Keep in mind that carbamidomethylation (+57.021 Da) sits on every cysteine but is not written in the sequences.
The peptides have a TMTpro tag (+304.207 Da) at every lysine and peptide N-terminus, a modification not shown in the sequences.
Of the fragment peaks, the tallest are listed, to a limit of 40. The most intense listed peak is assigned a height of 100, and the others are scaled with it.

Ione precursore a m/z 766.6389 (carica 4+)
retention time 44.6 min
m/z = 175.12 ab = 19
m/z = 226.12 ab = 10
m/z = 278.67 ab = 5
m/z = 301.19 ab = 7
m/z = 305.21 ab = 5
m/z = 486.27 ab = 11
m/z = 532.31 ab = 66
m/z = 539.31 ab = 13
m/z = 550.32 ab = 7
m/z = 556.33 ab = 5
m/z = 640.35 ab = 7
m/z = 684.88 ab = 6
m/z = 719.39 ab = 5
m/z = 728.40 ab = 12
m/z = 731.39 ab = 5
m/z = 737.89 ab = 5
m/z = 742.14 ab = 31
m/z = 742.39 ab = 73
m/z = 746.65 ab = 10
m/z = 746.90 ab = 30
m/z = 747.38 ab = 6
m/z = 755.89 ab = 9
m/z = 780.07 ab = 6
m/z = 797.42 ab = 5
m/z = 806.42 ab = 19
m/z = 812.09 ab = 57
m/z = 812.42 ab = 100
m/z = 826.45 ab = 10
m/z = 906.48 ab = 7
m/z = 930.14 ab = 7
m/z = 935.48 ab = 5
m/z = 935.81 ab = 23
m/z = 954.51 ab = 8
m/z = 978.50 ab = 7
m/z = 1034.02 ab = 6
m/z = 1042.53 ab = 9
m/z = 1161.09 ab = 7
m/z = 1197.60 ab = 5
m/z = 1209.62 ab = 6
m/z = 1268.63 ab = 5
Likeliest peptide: SGT[+79.9663]PPRQGSITSPQANEQSVTPQRR
Assignment confidence: about even, 60%
Other candidates: S[+79.9663]GTPPRQGSITSPQANEQSVTPQRR - less likely, 20%; SGTPPRQGS[+79.9663]ITSPQANEQSVTPQRR - less likely, 5%; other - less likely, 15%
Localization is not certain.
Source protein: Serine/arginine repetitive matrix protein 2 (SRRM2, Q9UQ35)
Organism: Homo sapiens
Fragment annotation, taking the likeliest candidate: y1 (175.12), y4 (556.33), y4(2+) (278.67), y8(2+) (486.27), y13(2+) (755.89), y16(2+) (906.48), y18(2+) (978.50), y19(2+) (1042.53), y20(3+) (747.38), y22(3+) (812.09), y4-NH3 (539.31), y5-NH3 (640.35), y7-NH3 (826.45), y8-NH3 (954.51), y10-NH3 (1197.60), y11-NH3 (1268.63), y19-NH3(2+) (1034.02), b3-H3PO4 (532.31), b11-H3PO4(2+) (684.88), b12-H3PO4(2+) (728.40), precursor-H3PO4(4+) (742.14), PQ internal (226.12), tag ion (305.21), precursor-H3PO4(4+) iso1 (742.39), y22(3+) iso1 (812.42)

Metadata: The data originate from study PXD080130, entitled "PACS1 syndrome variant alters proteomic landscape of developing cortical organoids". Species of origin: Homo sapiens. Recorded for this sample: material: cortical organoids. Digestion: trypsin. Instrument and fragmentation method: Orbitrap Fusion Lumos, HCD.